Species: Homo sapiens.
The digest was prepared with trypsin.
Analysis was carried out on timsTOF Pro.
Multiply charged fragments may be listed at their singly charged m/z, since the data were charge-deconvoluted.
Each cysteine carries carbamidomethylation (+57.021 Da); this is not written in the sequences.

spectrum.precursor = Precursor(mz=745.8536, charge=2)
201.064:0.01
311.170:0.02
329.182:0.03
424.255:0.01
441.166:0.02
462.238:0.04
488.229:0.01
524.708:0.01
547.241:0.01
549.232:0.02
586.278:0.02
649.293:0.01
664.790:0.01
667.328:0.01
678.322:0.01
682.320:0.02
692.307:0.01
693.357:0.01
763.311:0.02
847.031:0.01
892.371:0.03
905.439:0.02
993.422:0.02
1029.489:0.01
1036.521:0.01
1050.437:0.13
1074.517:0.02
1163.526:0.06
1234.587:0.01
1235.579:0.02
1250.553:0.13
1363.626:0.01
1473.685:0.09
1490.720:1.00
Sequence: KQAEEVNTEWEK
Probability: 90%
Monoisotopic mass: 1489.7049 Da
Precursor error: -8.2 ppm
Intensity explained: 61%
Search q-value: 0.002
Neutral mass: 1489.693 Da
Ion assignments: 311.17 b3-NH3 | 462.24 y3 | 905.44 y7 | 1029.49 b9 | 1163.53 y9 | 1490.72 precursor